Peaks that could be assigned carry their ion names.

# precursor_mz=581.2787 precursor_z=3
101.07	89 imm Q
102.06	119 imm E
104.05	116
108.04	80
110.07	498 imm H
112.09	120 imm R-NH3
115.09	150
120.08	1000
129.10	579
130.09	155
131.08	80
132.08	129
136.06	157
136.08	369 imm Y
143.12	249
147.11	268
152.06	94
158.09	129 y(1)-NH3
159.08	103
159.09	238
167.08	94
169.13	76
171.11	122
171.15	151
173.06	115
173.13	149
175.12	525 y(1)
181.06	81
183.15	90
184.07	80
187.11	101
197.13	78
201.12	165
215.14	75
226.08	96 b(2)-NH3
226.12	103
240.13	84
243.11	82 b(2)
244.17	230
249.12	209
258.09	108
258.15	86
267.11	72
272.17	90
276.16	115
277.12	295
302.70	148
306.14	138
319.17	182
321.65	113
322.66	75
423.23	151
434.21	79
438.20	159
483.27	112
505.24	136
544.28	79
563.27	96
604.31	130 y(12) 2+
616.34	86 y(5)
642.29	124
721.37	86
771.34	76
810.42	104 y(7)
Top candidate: NQYEPGSGVGHALQER, probability 90%
Modifications: none
Monoisotopic mass: 1740.8180 Da
Mass error: -2.1 ppm
Intensity explained: 23%
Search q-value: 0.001
Organism: Neurospora crassa
Neutral mass: 1740.814 Da
Order not fixed by the main ion series: N1-Q2, Y3-E4, P5-V9, G10-H11, A12-E15

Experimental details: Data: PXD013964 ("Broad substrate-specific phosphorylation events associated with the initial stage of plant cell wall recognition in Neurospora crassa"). The sample analysed here came from Neurospora crassa. Protein digestion was performed with trypsin. Source instrument: Q Exactive.